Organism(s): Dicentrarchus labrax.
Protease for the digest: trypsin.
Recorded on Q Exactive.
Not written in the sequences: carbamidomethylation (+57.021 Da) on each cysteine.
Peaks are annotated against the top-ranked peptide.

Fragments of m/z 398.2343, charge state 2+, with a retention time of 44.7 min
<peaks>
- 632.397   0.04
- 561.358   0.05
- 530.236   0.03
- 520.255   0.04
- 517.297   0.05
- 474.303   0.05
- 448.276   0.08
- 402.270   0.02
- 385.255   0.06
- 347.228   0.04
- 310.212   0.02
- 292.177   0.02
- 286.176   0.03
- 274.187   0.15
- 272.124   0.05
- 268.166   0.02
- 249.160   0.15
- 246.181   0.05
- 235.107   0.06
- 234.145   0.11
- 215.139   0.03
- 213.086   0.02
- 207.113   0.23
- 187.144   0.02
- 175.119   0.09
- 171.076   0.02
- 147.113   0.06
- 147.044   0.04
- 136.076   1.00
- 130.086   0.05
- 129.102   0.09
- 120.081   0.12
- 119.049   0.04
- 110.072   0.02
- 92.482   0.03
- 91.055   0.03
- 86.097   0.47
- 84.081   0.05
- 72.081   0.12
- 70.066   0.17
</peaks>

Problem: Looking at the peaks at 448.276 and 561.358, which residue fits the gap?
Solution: The step is 113.082; leucine or isoleucine (L/I) has residue mass 113.084 and matches it.

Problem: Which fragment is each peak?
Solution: 147.11: y1+ | 234.15: y2+ | 347.23: y3+ | 448.28: y4+ | 561.36: y5+ | 632.40: y6+ | 235.11: b2+ | 129.10: y1-H2O+ | 130.09: y1-NH3+ | 207.11: a2+ | 187.14: internal IT-CO | 215.14: internal IT | 268.17: internal AIT-H2O | 286.18: internal AIT | 84.08: K-NH3 immonium | 86.10: L/I immonium | 136.08: Y immonium

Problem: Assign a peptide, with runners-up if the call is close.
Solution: YAITLSK - secure

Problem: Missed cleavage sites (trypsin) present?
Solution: Zero.

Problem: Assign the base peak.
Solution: The peak at m/z 136.076 is the ion Y immonium, which here means the immonium ion of tyrosine.